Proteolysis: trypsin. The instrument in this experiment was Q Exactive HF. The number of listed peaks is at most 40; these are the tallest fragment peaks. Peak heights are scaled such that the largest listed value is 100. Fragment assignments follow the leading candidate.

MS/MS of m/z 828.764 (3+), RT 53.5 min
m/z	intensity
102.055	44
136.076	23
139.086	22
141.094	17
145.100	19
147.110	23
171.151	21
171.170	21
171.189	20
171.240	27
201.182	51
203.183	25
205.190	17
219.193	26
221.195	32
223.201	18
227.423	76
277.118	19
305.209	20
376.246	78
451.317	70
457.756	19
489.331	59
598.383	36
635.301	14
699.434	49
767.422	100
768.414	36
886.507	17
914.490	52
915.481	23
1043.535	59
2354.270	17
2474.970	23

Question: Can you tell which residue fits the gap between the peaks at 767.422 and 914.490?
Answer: With a residue mass of 147.068, phenylalanine (F) matches the gap of 147.068.

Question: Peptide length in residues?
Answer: Peptide length = 16 residues.

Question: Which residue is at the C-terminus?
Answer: K, lysine.

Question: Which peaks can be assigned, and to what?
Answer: 451.317 = y1; 598.383 = y2; 699.434 = y3; 376.246 = b1; 489.331 = b2; 767.422 = b4; 914.490 = b5; 1043.535 = b6; 277.118 = internal FE; 102.055 = immonium E; 136.076 = immonium Y; 305.209 = tag ion

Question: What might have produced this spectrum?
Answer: [+304.2054]-AIYDFEAAEDNELTFK[+304.2054] (almost certain)